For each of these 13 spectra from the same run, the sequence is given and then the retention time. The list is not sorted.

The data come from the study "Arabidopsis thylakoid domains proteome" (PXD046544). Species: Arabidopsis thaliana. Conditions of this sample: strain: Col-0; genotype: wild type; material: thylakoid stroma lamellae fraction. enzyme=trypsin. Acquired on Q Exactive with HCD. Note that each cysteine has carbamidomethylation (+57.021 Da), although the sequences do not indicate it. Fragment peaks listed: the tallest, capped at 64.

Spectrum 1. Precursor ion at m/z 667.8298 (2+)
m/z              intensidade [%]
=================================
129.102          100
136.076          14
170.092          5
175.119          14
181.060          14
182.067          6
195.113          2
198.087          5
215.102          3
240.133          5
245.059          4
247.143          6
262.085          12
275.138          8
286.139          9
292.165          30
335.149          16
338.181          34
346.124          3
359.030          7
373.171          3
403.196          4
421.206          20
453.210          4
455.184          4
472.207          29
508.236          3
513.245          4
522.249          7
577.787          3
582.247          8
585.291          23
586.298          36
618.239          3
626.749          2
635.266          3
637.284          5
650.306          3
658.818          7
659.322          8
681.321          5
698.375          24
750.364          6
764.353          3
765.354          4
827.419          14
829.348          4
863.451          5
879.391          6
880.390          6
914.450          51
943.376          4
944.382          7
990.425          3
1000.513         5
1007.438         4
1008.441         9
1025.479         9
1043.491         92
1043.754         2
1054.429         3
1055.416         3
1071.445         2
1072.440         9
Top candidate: YKESELIHCR - secure, 99%
Marked peaks: 136.08 -> immonium Y, 175.12 -> y1, 275.14 -> b2-NH3, 292.17 -> b2, 335.15 -> y2, 346.12 -> internal ESE, 403.20 -> b3-H2O, 421.21 -> b3, 455.18 -> y3-NH3, 472.21 -> y3, 508.24 -> b4, 513.25 -> y8-H2O++, 522.25 -> y8++, 577.79 -> y9-NH3++, 585.29 -> y4, 586.30 -> y9++, 637.28 -> b5, 658.82 -> precursor-H2O++, 659.32 -> precursor-H2O++ M+1, 698.38 -> y5, 750.36 -> b6, 827.42 -> y6, 863.45 -> b7, 914.45 -> y7, 1000.51 -> b8, 1025.48 -> y8-H2O, 1043.49 -> y8
Further peaks fit a co-eluting peptide: NM[Oxidation]QDM[Oxidation]VEDYR, charge 2, m/z 666.76; its peaks: 262.09 -> b2, 338.18 -> y2, 453.21 -> y3, 582.25 -> y4, 681.32 -> y5, 943.38 -> y7, 1071.45 -> y8
tR = 15.7 min

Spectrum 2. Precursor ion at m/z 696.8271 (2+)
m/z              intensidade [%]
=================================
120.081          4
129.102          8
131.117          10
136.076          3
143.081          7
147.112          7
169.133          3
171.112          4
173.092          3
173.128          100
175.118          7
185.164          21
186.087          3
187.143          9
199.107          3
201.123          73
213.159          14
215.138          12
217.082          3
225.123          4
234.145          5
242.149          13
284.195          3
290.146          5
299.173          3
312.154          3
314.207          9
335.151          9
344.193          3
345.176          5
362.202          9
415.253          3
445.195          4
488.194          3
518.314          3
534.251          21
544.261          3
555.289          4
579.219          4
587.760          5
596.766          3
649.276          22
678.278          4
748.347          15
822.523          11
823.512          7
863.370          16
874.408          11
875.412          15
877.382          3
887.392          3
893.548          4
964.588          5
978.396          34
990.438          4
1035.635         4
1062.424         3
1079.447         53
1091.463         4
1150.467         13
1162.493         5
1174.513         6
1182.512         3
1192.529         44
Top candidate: TVLTDDVDGDQSK - secure, 99%
Marked peaks: 129.10 -> y1-H2O, 147.11 -> y1, 173.13 -> a2, 185.16 -> internal VL-CO, 187.14 -> internal LT-CO, 201.12 -> b2, 213.16 -> internal VL, 215.14 -> internal LT, 217.08 -> internal TD, 234.15 -> y2, 314.21 -> b3, 344.19 -> y3-H2O, 345.18 -> y3-NH3, 362.20 -> y3, 415.25 -> b4, 534.25 -> y5, 587.76 -> y11-H2O++, 596.77 -> y11++, 649.28 -> y6, 748.35 -> y7, 863.37 -> y8, 978.40 -> y9, 1062.42 -> y10-NH3, 1079.45 -> y10, 1174.51 -> y11-H2O, 1192.53 -> y11
tR = 18.7 min

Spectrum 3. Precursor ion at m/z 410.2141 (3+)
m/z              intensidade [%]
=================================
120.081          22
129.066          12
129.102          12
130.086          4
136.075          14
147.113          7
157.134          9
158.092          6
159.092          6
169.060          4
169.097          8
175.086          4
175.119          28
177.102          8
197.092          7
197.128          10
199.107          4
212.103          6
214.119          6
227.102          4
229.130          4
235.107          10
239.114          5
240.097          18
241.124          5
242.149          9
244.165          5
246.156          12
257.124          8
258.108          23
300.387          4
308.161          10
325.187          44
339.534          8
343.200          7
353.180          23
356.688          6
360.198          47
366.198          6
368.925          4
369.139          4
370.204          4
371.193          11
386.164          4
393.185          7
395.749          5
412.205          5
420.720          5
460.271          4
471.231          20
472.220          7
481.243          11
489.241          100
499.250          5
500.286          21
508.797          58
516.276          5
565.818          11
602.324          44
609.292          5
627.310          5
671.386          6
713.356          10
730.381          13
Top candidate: EGAIQQLENAR - secure, 99%
Marked peaks: 129.07 -> internal GA, 158.09 -> y1-NH3, 169.06 -> b2-H2O, 175.12 -> y1, 229.13 -> y2-NH3, 240.10 -> b3-H2O, 242.15 -> internal IQ, 246.16 -> y2, 257.12 -> internal QQ, 258.11 -> b3, 353.18 -> b4-H2O, 356.69 -> y6-H2O++, 360.20 -> y3, 371.19 -> b4, 420.72 -> y7-H2O++, 471.23 -> y4-H2O, 481.24 -> b5-H2O, 489.24 -> y4, 499.25 -> b5, 602.32 -> y5, 609.29 -> b6-H2O, 627.31 -> b6, 713.36 -> y6-NH3, 730.38 -> y6
tR = 26.6 min

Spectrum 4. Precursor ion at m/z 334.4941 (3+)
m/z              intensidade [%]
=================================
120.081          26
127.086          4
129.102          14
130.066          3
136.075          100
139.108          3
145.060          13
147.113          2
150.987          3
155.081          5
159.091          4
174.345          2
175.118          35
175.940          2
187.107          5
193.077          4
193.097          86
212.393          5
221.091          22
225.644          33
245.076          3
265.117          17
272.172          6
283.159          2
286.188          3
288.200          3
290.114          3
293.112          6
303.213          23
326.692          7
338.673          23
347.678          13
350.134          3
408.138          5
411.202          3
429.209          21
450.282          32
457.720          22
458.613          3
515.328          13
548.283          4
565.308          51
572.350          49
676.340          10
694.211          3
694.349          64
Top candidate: SGYEDFKR - secure, 99%
Marked peaks: 120.08 -> immonium F, 136.08 -> immonium Y, 145.06 -> b2, 175.12 -> y1, 193.10 -> internal GY-CO, 221.09 -> internal GY, 225.64 -> y3++, 245.08 -> internal ED, 265.12 -> internal YE-CO, 283.16 -> y4++, 286.19 -> y2-NH3, 290.11 -> b3-H2O, 293.11 -> internal YE, 303.21 -> y2, 338.67 -> y5-H2O++, 347.68 -> y5++, 350.13 -> internal GYE, 408.14 -> internal YED, 429.21 -> y6++, 450.28 -> y3, 457.72 -> y7++, 548.28 -> y4-NH3, 565.31 -> y4, 676.34 -> y5-H2O, 694.35 -> y5
tR = 14.2 min

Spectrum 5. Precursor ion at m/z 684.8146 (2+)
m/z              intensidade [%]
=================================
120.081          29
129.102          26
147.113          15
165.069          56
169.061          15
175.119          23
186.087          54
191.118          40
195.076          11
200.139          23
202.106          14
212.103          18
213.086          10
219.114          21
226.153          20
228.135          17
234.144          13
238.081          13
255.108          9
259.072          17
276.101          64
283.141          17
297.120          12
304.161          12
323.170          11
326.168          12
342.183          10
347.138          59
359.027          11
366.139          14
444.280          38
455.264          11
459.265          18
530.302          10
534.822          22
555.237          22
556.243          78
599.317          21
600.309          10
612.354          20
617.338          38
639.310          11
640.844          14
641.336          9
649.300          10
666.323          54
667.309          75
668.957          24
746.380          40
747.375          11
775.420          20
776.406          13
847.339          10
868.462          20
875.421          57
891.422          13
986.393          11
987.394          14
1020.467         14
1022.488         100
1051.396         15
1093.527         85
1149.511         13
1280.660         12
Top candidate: M[Oxidation]QAFEESAGLNR - secure, 99%
Marked peaks: 120.08 -> immonium F, 175.12 -> y1, 212.10 -> b2-CH4SO, 259.07 -> b2-NH3, 276.10 -> b2, 283.14 -> b3-CH4SO, 347.14 -> b3, 459.27 -> y4, 530.30 -> y5, 600.31 -> y6-NH3, 617.34 -> y6, 746.38 -> y7, 875.42 -> y8, 1022.49 -> y9, 1093.53 -> y10
tR = 20.6 min

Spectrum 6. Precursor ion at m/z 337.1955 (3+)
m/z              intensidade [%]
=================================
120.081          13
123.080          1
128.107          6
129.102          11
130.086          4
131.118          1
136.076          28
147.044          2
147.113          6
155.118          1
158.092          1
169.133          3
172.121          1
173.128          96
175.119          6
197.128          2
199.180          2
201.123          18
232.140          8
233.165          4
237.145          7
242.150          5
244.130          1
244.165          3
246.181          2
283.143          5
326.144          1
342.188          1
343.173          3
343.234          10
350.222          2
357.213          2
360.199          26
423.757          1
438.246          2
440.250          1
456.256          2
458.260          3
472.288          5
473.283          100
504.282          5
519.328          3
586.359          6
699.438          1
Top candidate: YFLKDPVK - secure, 99%
Marked peaks: 120.08 -> immonium F, 129.10 -> y1-H2O, 130.09 -> y1-NH3, 136.08 -> immonium Y, 147.11 -> y1, 172.12 -> y3++, 246.18 -> y2, 283.14 -> a2, 343.23 -> y3, 350.22 -> y6++, 357.21 -> internal LKD, 423.76 -> y7++, 440.25 -> y4-H2O, 458.26 -> y4, 504.28 -> internal FLKD, 586.36 -> y5, 699.44 -> y6
tR = 23.8 min

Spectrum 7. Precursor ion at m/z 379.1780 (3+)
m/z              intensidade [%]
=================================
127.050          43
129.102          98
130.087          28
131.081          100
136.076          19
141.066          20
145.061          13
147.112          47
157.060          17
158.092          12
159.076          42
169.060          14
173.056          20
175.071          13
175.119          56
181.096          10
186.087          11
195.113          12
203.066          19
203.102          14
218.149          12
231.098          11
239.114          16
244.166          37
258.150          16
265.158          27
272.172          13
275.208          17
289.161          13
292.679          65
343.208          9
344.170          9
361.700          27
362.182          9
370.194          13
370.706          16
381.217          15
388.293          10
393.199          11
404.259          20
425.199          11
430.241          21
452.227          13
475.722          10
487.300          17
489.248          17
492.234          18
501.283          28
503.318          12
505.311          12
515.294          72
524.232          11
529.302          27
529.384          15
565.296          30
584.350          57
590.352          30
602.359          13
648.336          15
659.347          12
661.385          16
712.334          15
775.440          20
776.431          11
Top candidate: ANTHM[Oxidation]PSYAK - secure, 99%
Marked peaks: 129.10 -> y1-H2O, 130.09 -> y1-NH3, 136.08 -> immonium Y, 147.11 -> y1, 158.09 -> a2, 169.06 -> b2-NH3, 186.09 -> b2, 218.15 -> y2, 393.20 -> y7-CH4SO++, 425.20 -> y7++, 475.72 -> y8++, 524.23 -> y9-NH3++, 565.30 -> y5, 648.34 -> y6-CH4SO, 712.33 -> y6
tR = 7.5 min

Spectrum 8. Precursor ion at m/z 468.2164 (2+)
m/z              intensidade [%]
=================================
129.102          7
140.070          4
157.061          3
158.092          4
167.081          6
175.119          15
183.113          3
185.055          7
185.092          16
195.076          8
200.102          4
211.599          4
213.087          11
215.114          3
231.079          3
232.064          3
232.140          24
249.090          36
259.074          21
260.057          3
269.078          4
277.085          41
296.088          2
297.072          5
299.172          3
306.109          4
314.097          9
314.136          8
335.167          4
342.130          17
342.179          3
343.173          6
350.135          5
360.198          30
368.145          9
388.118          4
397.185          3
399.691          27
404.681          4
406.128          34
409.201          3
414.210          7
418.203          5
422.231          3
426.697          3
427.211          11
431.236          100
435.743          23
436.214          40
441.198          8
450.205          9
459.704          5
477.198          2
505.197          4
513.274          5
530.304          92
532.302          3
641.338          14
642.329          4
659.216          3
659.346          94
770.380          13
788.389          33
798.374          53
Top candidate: M[Oxidation]EEVAQGR - secure, 99%
Marked peaks: 158.09 -> y1-NH3, 175.12 -> y1, 200.10 -> internal AQ, 213.09 -> b2-CH4SO, 215.11 -> y2-NH3, 232.14 -> y2, 249.09 -> a2, 259.07 -> b2-H2O, 277.09 -> b2, 299.17 -> internal VAQ, 342.13 -> b3-CH4SO, 343.17 -> y3-NH3, 360.20 -> y3, 388.12 -> b3-H2O, 406.13 -> b3, 414.21 -> y4-NH3, 431.24 -> y4, 436.21 -> precursor-CH4SO++, 441.20 -> b4-CH4SO, 459.70 -> precursor-NH3++, 477.20 -> a4, 505.20 -> b4, 513.27 -> y5-NH3, 530.30 -> y5, 641.34 -> y6-H2O, 659.35 -> y6, 770.38 -> y7-H2O, 788.39 -> y7
tR = 7.2 min

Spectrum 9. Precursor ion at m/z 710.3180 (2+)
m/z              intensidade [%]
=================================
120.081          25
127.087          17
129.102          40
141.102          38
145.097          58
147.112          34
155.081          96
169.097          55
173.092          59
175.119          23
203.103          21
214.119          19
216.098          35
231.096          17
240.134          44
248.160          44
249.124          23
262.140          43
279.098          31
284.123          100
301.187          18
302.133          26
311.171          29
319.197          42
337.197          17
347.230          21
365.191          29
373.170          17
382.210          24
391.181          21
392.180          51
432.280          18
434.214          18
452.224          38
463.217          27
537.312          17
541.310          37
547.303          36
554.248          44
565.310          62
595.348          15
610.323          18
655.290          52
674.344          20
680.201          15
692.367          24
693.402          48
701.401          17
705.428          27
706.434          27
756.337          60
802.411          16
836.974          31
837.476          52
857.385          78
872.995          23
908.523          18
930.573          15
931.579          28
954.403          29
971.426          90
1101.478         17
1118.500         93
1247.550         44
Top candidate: ATEFNTTTYEDK - secure, 99%
Marked peaks: 120.08 -> immonium F, 129.10 -> y1-H2O, 145.10 -> a2, 147.11 -> y1, 155.08 -> b2-H2O, 173.09 -> b2, 203.10 -> internal TT, 216.10 -> internal NT, 231.10 -> internal TE, 262.14 -> y2, 284.12 -> b3-H2O, 302.13 -> b3, 373.17 -> y3-H2O, 391.18 -> y3, 554.25 -> y4, 655.29 -> y5, 756.34 -> y6, 857.39 -> y7, 954.40 -> y8-NH3, 971.43 -> y8, 1101.48 -> y9-NH3, 1118.50 -> y9, 1247.55 -> y10
tR = 20.1 min

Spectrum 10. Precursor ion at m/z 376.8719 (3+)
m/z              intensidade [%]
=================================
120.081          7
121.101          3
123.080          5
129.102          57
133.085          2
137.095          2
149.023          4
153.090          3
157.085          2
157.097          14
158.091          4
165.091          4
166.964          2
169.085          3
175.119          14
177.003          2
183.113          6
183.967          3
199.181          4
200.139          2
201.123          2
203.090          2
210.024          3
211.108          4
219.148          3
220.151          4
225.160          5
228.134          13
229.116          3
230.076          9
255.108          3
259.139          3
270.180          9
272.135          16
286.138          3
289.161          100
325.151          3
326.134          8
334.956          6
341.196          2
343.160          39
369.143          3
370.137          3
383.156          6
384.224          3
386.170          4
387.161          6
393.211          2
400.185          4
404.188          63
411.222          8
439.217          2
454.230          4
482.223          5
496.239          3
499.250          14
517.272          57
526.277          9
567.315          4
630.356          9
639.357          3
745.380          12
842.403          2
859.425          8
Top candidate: GVLNDLLDNR - secure, 99%
Marked peaks: 129.10 -> a2, 157.10 -> b2, 158.09 -> y1-NH3, 175.12 -> y1, 200.14 -> internal LN-CO, 201.12 -> internal DL-CO, 228.13 -> internal LN, 229.12 -> internal DL, 230.08 -> internal ND, 259.14 -> y4++, 270.18 -> b3, 272.14 -> y2-NH3, 289.16 -> y2, 343.16 -> internal LND, 384.22 -> b4, 387.16 -> y3-NH3, 404.19 -> y3, 482.22 -> b5-NH3, 499.25 -> b5, 517.27 -> y4, 630.36 -> y5, 745.38 -> y6, 842.40 -> y7-NH3, 859.43 -> y7
tR = 40.0 min

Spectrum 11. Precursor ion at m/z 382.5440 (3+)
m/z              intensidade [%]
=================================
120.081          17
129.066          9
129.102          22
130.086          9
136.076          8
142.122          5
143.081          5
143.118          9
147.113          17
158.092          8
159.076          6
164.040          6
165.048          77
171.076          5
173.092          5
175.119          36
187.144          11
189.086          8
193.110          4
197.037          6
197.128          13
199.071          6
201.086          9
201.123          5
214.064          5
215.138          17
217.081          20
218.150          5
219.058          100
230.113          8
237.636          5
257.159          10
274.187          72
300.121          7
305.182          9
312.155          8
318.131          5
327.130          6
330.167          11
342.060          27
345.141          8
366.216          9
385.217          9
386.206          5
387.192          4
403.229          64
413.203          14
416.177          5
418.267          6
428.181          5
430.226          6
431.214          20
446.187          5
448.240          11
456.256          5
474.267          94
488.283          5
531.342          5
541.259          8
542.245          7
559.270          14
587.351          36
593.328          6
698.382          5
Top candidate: LTDTQLAEVR - secure, 99%
Marked peaks: 158.09 -> y1-NH3, 173.09 -> internal AE-CO, 175.12 -> y1, 187.14 -> a2, 189.09 -> internal TD-CO, 197.13 -> b2-H2O, 199.07 -> internal TD-H2O, 201.09 -> internal AE, 215.14 -> b2, 217.08 -> internal TD, 230.11 -> internal TQ, 237.64 -> y4++, 257.16 -> y2-NH3, 274.19 -> y2, 300.12 -> internal TDT-H2O, 312.16 -> b3-H2O, 318.13 -> internal TDT, 327.13 -> internal DTQ-H2O, 330.17 -> b3, 345.14 -> internal DTQ, 385.22 -> y3-H2O, 386.21 -> y3-NH3, 403.23 -> y3, 413.20 -> b4-H2O, 431.21 -> b4, 446.19 -> internal TDTQ, 456.26 -> y4-H2O, 474.27 -> y4, 541.26 -> b5-H2O, 542.25 -> b5-NH3, 559.27 -> b5, 587.35 -> y5, 698.38 -> y6-NH3
tR = 22.8 min

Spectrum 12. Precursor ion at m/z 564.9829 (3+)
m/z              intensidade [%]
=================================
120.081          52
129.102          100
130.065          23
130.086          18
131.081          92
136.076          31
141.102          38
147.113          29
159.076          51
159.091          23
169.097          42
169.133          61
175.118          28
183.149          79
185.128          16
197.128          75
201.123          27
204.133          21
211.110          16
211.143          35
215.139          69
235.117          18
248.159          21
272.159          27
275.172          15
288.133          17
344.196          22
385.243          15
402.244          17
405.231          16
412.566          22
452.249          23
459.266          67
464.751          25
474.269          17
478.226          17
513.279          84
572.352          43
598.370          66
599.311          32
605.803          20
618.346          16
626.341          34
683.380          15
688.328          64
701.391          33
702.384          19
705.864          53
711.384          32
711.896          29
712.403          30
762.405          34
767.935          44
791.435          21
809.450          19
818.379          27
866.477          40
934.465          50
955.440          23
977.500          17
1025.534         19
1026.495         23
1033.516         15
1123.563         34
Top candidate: SALGLKEQGPLFGFTK - secure, 99%
Marked peaks: 120.08 -> immonium F, 129.10 -> y1-H2O, 130.09 -> y1-NH3, 131.08 -> a2, 147.11 -> y1, 159.08 -> b2, 248.16 -> y2, 272.16 -> b3, 405.23 -> y7++, 452.25 -> y4, 599.31 -> y5, 626.34 -> y11++, 702.38 -> y13-H2O++, 711.38 -> y13++, 712.40 -> y6, 767.94 -> y14++, 791.44 -> y7-H2O, 809.45 -> y7, 866.48 -> y8, 977.50 -> y9-NH3, 1123.56 -> y10
tR = 39.5 min

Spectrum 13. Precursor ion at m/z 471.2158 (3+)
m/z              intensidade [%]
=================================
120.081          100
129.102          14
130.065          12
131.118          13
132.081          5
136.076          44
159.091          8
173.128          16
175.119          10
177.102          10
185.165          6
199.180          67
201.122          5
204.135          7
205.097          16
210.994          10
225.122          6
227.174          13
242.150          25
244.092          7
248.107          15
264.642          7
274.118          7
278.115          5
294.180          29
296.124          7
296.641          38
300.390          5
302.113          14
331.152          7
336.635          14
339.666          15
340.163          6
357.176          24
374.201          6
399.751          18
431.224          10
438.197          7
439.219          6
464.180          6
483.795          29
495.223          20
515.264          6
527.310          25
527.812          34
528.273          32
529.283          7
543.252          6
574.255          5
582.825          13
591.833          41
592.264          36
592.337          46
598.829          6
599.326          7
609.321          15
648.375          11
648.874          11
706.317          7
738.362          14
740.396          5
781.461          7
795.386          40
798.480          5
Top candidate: LQDWYNPGSM[Oxidation]GK - secure, 99%
Marked peaks: 129.10 -> y1-H2O, 136.08 -> immonium Y, 159.09 -> immonium W, 204.14 -> y2, 225.12 -> b2-NH3, 242.15 -> b2, 264.64 -> y6-CH4SO++, 296.64 -> y6++, 357.18 -> b3, 374.20 -> y4-CH4SO, 431.22 -> y5-CH4SO, 438.20 -> y4, 495.22 -> y5, 528.27 -> y6-CH4SO, 543.25 -> b4, 574.26 -> y6-H2O, 706.32 -> b5
tR = 26.3 min